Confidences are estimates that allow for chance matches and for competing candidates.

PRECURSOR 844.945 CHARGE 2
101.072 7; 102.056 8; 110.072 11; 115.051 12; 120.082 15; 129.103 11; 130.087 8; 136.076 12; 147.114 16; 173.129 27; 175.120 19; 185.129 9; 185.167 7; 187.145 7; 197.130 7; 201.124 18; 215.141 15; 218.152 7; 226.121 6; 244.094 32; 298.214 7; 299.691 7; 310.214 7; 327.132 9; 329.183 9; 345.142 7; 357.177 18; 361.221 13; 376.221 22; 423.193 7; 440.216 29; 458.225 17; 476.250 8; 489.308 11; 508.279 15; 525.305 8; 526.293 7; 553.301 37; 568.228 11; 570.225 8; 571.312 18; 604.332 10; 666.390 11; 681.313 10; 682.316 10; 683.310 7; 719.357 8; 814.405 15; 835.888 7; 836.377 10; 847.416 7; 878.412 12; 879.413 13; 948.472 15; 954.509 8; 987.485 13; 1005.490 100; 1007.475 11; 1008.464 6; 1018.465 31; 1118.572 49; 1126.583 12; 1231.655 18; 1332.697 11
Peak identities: 147.114 y1, 218.152 y2, 376.221 y4, 489.308 y5, 604.332 y6, 719.357 y7, 847.416 y8, 948.472 y9, 1005.490 y10, 1118.572 y11, 1231.655 y12, 1332.697 y13, 115.051 b2, 244.094 b3, 357.177 b4, 458.225 b5, 571.312 b6, 129.103 y1-H2O, 130.087 y1-NH3, 201.124 y2-NH3, 987.485 y10-H2O, 440.216 b5-H2O, 553.301 b6-H2O, 666.390 b7-H2O, 329.183 a4, 187.145 int(LT-CO), 197.130 int(LT-H2O), 215.141 int(LT), 327.132 int(TQD-H2O), 345.142 int(TQD), 101.072 imm. Q, 102.056 imm. E
Proposed peptide: GGELTLLGTQDDISAAK, near certain
Modified residues: none
Molecular formula: C71H121N19O28
Share of listed intensity explained: 62%
Bond coverage: 14 of 16
From protein: E3 ubiquitin-protein ligase DTX3L (DTX3L, Q8TDB6)
Location: 338-354
Measured neutral mass: 1687.875 Da

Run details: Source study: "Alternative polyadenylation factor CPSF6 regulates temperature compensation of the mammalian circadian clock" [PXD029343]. The sample derives from Homo sapiens. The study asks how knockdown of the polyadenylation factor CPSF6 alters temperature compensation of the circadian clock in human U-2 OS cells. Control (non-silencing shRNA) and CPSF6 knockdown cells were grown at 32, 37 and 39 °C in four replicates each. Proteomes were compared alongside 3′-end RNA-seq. Digestion: trypsin. Acquisition: HCD on Q Exactive HF.